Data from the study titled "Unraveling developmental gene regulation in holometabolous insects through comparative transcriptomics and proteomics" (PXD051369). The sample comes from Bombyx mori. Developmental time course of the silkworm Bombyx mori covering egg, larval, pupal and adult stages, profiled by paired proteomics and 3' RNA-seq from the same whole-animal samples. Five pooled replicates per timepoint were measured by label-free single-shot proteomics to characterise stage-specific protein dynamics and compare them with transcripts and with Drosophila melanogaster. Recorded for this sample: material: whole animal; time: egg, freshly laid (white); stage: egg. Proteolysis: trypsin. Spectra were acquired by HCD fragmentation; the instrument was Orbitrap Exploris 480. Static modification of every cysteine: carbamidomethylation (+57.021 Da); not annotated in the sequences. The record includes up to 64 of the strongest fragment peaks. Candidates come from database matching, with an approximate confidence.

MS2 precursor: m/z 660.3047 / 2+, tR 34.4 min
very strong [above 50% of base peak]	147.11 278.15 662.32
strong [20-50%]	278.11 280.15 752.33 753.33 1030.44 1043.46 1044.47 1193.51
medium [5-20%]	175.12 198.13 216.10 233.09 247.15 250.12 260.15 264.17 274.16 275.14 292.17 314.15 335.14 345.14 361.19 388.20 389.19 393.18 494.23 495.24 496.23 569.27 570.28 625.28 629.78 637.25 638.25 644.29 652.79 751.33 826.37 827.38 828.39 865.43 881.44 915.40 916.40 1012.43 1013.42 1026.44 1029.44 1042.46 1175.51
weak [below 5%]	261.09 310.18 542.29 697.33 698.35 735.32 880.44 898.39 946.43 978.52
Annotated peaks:
- 147.11: y1+
- 260.15: y2-H2O+
- 264.17: a2+
- 274.16: b2-H2O+
- 275.14: b2-NH3+
- 278.15: y2+
- 292.17: b2+
- 335.14: int. NYG
- 388.20: b3-H2O+
- 393.18: y3+
- 494.23: y4+
- 569.27: b4+
- 697.33: b6+
- 751.33: y7+
- 826.37: b7+
- 1042.46: b9+
Potential peptides:
1. KYNYGAETN(+0.98)MK | confident
Molecular formula: C57H86N14O20S
Intensity explained: 33%
Cleavages seen: 7 of 10
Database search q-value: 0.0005
Protein's organism: Bombyx mori
Residues whose order the peaks leave open: K1-Y2, N3-Y4, G5-A6